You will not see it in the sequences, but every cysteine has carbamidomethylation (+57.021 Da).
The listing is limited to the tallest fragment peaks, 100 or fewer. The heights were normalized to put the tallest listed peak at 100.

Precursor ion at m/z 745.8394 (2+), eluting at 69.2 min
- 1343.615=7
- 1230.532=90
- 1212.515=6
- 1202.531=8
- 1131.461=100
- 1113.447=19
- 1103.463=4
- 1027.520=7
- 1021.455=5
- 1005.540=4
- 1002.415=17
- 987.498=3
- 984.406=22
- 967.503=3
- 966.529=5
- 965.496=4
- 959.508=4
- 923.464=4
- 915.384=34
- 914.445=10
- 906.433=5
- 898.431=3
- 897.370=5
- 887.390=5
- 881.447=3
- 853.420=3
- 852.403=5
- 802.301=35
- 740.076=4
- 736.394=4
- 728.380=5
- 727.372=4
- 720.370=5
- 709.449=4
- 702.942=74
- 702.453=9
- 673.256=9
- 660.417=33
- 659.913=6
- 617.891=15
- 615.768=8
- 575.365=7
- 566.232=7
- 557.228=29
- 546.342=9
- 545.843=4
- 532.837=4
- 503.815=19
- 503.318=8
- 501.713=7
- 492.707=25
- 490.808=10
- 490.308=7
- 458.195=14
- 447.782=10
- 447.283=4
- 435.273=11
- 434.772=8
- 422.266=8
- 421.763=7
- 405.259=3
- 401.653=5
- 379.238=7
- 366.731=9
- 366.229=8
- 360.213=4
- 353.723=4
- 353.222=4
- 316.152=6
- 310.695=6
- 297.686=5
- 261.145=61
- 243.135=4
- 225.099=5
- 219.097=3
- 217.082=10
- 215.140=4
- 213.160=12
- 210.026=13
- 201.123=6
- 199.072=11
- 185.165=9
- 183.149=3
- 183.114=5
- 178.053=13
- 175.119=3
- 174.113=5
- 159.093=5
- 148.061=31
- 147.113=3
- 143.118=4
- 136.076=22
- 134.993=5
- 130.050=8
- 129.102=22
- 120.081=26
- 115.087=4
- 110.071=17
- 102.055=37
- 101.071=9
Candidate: HSGFEDELSEVLE [confident]
Formula: C64H95N15O26; Calculated mass: 1489.6573 Da; Error: +4.7 ppm; Explained intensity: 58%; Bonds covered: 8 of 12; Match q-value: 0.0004; Protein match: Chromogranin-A (CHGA, P10645); Location: 97-109; Precursor neutral mass: 1489.664 Da; Cleavage: one end was not made by the enzyme; Residues the ladder does not order: H1-S2, G3-D6
Annotation: imm. E = 102.055; imm. H = 110.071; imm. F = 120.081; y1-H2O = 130.050; y1 = 148.061; internal LS-H2O = 183.114; internal VL-CO = 185.165; internal SE-H2O = 199.072; internal LS = 201.123; internal VL = 213.160; internal SE = 217.082; b2 = 225.099; y2-H2O = 243.135; y2 = 261.145; internal SEV = 316.152; y3 = 360.213; b7^2 = 401.653; b8^2 = 458.195; b9-H2O^2 = 492.707; b9^2 = 501.713; b10-H2O^2 = 557.228; b10^2 = 566.232; b11^2 = 615.768; b6 = 673.256; b7 = 802.301; a8 = 887.390; b8-H2O = 897.370; b8 = 915.384; b9-H2O = 984.406; b9 = 1002.415; a10 = 1103.463; b10-H2O = 1113.447; b10 = 1131.461; a11 = 1202.531; b11-H2O = 1212.515; b11 = 1230.532; b12 = 1343.615

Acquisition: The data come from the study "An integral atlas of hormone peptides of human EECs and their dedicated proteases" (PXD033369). The sample was sourced from Homo sapiens. Human ileum-derived organoids with doxycycline-inducible NEUROG3 were differentiated into enteroendocrine cells to study prohormone processing. CRISPR-Cas9 knockouts of hormone-processing proteases (PCSK1, PCSK2, PCSK1/PCSK2, CPE, CPB1 and others) were compared with parental and wild-type sibling clones by peptidomics of intracellular lysates and stimulated secretomes, in technical triplicates. Sample details: genotype: wild type. Proteolysis: trypsin. Spectrometer: Orbitrap Exploris 480.